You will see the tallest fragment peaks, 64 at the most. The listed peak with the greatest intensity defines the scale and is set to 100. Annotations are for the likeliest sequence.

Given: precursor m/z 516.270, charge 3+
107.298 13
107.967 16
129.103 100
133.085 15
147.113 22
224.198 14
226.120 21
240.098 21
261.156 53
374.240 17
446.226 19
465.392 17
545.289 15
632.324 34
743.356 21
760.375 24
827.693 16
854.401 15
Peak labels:
* 147.11 = y1+
* 261.16 = y2+
* 374.24 = y3+
* 632.32 = y5+
* 545.29 = b5+
* 129.10 = y1-H2O+
* 743.36 = y6-NH3+
* 446.23 = internal KETS
Candidate sequences:
#1 VKETSIEQEELNK 99%
Formula: C65H111N17O26; Intensity explained: 62%; Precursor neutral mass: 1545.788 Da; Order not fixed by the main ion series: V1-S5, I6-Q8

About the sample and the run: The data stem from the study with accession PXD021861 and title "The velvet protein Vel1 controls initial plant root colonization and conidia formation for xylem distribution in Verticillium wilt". Material from Verticillium dahliae JR2 was analysed. The study characterises the four velvet proteins of the plant-pathogenic fungus Verticillium dahliae (Vel1, Vel2, Vel3, Vos1) in development, secondary metabolism and tomato infection. For the proteomics part, GFP-tagged velvet proteins were affinity-purified from vegetative mycelium with GFP-Trap beads and compared with free GFP and wild-type controls to find interaction partners. Experimental condition: strain: JR2; material: mycelium; medium: potato dextrose medium; time: 72 h growth; extract: GFP-Trap affinity pull-down. Proteolytic enzyme: trypsin. Instrument: Q Exactive HF. Note that fragments of known charge are reported as if singly charged.